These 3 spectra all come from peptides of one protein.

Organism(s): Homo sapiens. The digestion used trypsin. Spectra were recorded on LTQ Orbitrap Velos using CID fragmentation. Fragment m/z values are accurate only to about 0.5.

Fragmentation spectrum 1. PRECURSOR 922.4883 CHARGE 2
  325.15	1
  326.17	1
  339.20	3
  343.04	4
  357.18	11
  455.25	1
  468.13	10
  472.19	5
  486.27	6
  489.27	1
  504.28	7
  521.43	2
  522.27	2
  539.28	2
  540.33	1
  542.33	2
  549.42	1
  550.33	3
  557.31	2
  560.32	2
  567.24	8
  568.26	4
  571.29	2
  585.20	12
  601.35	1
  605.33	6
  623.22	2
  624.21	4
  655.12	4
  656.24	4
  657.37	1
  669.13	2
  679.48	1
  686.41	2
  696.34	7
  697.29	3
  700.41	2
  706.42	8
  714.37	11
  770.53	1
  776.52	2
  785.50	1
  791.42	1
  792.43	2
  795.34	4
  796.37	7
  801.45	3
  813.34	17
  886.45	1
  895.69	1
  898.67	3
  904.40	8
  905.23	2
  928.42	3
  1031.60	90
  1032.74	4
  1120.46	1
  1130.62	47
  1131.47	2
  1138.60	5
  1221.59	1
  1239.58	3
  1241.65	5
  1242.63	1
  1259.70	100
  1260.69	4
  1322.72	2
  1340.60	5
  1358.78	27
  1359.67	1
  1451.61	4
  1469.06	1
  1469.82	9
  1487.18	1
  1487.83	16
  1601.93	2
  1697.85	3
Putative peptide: EINEVEVDPITTFPLK (very high)
Labelled peaks:
y11: 1259.70
y9: 1031.60
y10: 1130.62
y12: 1358.78
b7: 813.34
y13: 1487.83
b5: 585.20
b3 or y3: 357.18
b6: 714.37
b4-H2O: 468.13
y13-H2O or b13-H2O: 1469.82
y6: 706.42
b5-H2O: 567.24
b7-NH3: 796.37
y4: 504.28
b6-H2O: 696.34
y5: 605.33
b12: 1340.60
b10: 1138.60
y11-H2O: 1241.65
b7-H2O: 795.34
y11 13C: 1260.69
y9 13C: 1032.74
b15: 1697.85
b8: 928.42
y8-H2O: 898.67
b11: 1239.58
y10 13C: 1131.47
b12-H2O: 1322.72
y14: 1601.93
a5: 557.31
y12 13C: 1359.67
b11-H2O: 1221.59

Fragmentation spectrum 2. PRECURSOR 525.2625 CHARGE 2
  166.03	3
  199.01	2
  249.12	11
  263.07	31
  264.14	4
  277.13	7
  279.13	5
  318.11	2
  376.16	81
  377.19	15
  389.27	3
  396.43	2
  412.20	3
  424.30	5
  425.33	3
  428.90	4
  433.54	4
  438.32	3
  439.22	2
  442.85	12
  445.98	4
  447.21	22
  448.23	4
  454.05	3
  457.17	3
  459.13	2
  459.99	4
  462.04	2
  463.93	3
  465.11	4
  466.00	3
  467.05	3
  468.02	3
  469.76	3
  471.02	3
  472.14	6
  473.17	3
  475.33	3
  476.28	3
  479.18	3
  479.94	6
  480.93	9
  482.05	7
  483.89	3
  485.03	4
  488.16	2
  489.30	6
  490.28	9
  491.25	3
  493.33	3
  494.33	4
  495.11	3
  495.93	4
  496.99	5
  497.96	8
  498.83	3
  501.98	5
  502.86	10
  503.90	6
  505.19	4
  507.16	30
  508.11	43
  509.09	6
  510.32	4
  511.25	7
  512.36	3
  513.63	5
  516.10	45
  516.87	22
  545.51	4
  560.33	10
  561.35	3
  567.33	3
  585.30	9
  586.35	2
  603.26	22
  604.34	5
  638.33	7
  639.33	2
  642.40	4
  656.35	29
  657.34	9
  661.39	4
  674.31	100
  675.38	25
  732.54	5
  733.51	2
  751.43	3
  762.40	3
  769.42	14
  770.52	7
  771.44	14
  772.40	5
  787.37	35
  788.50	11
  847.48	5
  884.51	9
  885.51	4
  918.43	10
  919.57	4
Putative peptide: GTETTLALPM[Oxidation] (very high)
Labelled peaks:
b7: 674.31
y3: 376.16
precursor-H2O++: 516.10
b8: 787.37
y2: 263.07
b7-H2O: 656.35
b7 13C: 675.38
y4: 447.21
b6: 603.26
y3 13C: 377.19
b8-H2O: 769.42
b8 13C: 788.50
y5: 560.33
b7-H2O 13C: 657.34
b9: 884.51
b6-H2O: 585.30
b5: 490.28
b8-H2O 13C: 770.52
b5-H2O: 472.14
b6 13C: 604.34
y6: 661.39
b9 13C: 885.51
y4 13C: 448.23
b5 13C: 491.25
y7: 762.40
y5 13C: 561.35
y1: 166.03
b6-H2O 13C: 586.35

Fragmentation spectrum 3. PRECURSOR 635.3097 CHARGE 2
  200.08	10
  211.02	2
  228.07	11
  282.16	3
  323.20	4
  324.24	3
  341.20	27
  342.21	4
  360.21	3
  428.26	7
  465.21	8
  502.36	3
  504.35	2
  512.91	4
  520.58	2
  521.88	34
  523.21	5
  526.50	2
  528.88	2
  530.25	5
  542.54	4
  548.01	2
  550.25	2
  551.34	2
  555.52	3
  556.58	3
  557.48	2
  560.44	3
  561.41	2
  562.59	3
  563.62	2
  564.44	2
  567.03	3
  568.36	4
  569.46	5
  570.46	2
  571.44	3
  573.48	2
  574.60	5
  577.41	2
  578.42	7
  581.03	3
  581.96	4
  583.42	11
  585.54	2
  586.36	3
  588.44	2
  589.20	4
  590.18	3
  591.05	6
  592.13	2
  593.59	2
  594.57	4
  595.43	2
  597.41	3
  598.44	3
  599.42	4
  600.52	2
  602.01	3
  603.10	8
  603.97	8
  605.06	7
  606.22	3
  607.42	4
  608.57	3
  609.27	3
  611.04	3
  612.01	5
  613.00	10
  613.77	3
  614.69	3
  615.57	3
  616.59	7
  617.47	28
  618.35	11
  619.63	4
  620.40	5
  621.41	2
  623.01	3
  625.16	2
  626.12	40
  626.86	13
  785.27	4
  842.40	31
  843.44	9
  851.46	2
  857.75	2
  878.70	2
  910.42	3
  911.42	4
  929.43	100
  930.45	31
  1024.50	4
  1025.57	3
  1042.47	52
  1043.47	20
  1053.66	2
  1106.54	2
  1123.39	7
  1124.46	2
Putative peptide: NLLSGM[Oxidation]DYNVK (very high)
Labelled peaks:
y8: 929.43
y9: 1042.47
precursor-H2O++: 626.12
y9++: 521.88
y7: 842.40
y8 13C: 930.45
b3: 341.20
y9 13C: 1043.47
b2: 228.07
a2: 200.08
y7 13C: 843.44
y8++: 465.21
b4: 428.26
y4: 523.21
y6: 785.27
b3-H2O: 323.20
y8-H2O: 911.42
y3: 360.21
b8: 910.42
b10-NH3: 1106.54
b2-NH3: 211.02

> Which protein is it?
Collagen alpha-1(XIV) chain (COL14A1, Q05707).